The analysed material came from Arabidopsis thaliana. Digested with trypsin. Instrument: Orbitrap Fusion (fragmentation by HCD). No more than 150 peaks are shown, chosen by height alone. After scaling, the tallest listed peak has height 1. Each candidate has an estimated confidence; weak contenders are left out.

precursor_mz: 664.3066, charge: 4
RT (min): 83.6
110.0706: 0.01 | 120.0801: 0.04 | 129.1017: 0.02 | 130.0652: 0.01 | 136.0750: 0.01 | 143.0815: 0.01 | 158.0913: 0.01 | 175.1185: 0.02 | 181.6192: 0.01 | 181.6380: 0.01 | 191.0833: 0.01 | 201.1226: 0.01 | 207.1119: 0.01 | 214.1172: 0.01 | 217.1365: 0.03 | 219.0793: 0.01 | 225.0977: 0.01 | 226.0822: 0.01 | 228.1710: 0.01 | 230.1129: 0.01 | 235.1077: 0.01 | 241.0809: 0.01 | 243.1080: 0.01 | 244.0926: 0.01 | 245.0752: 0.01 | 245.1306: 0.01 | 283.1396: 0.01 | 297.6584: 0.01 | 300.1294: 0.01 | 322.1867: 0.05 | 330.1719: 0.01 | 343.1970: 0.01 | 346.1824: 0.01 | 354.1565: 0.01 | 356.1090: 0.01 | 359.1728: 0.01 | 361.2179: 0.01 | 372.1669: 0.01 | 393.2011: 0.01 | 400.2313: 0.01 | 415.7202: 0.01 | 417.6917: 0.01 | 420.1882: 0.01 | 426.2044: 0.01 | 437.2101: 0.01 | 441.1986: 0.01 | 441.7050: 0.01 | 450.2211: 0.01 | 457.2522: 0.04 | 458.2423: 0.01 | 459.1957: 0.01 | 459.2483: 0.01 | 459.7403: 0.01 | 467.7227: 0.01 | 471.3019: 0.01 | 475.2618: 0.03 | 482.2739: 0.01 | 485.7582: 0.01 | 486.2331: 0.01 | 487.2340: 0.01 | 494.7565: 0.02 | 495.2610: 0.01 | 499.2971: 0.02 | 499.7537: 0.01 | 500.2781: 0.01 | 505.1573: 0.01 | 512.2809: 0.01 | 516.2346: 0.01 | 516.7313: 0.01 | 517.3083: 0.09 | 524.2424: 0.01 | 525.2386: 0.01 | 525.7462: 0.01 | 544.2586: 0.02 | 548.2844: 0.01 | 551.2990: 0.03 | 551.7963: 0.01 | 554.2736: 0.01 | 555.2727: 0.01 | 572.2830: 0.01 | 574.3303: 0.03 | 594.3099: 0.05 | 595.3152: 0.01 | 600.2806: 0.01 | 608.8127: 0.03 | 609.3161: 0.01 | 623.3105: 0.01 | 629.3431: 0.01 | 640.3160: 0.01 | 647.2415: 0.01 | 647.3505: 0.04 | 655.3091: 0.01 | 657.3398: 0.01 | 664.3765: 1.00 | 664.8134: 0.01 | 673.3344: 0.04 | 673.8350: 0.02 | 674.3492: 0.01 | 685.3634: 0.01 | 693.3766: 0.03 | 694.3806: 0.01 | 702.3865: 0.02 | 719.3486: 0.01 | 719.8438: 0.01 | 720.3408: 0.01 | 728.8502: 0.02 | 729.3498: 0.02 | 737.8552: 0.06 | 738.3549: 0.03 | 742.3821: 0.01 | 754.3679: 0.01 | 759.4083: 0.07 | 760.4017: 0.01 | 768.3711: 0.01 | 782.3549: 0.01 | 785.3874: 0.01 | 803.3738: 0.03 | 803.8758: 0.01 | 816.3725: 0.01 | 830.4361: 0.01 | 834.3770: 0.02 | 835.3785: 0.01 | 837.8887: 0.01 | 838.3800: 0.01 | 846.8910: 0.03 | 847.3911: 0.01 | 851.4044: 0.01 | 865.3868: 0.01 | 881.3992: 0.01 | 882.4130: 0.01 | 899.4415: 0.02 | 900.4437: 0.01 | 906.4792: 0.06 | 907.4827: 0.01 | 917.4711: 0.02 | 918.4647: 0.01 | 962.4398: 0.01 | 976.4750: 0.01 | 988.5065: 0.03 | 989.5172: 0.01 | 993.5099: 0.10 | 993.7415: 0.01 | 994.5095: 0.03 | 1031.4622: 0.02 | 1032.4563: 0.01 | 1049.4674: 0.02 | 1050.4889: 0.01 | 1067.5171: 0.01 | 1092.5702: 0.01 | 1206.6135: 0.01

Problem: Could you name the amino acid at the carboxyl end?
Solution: R, arginine.

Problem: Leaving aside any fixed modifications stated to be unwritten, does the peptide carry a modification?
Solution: No, nothing to report.

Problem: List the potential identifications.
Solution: {"AYHSLFDQSMEEDIASHVHGPQR": 0.99}

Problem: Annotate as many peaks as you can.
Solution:
H immonium: 110.0706
F immonium: 120.0801
Y immonium: 136.0750
y1-NH3: 158.0913
y1: 175.1185
internal SM-CO: 191.0833
internal SL: 201.1226
a2: 207.1119
internal SM: 219.0793
internal HS: 225.0977
b2: 235.1077
internal DQ: 244.0926
internal ED: 245.0752
internal GPQ: 283.1396
y5++: 297.6584
y9+++: 330.1719
b3-H2O: 354.1565
b3: 372.1669
y3: 400.2313
y7++: 415.7202
b7++: 417.6917
y4: 457.2522
b4: 459.1957
y9++: 494.7565
y9++ isotope: 495.2610
internal MEED: 505.1573
b9-H2O++: 516.2346
b9-H2O++ isotope: 516.7313
b9++: 525.2386
y10++: 551.2990
y10++ isotope: 551.7963
b5-H2O: 554.2736
b5-H2O isotope: 555.2727
b5: 572.2830
y5: 594.3099
y5 isotope: 595.3152
y11++: 608.8127
y11++ isotope: 609.3161
y12++: 673.3344
y12++ isotope: 673.8350
y6: 693.3766
y6 isotope: 694.3806
b6: 719.3486
y13-H2O++: 728.8502
y13-H2O++ isotope: 729.3498
y13++: 737.8552
y13++ isotope: 738.3549
y14++: 803.3738
y14++ isotope: 803.8758
b7-H2O: 816.3725
y7: 830.4361
b7: 834.3770
b7 isotope: 835.3785
y15-H2O++: 837.8887
y15-NH3++: 838.3800
y15++: 846.8910
y15++ isotope: 847.3911
y8: 917.4711
b8: 962.4398
y9: 988.5065
y9 isotope: 989.5172
b9-H2O: 1031.4622
b9-H2O isotope: 1032.4563
b9: 1049.4674

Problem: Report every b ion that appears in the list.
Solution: b2, b3, b4, b5, b6, b7, b8 and b9.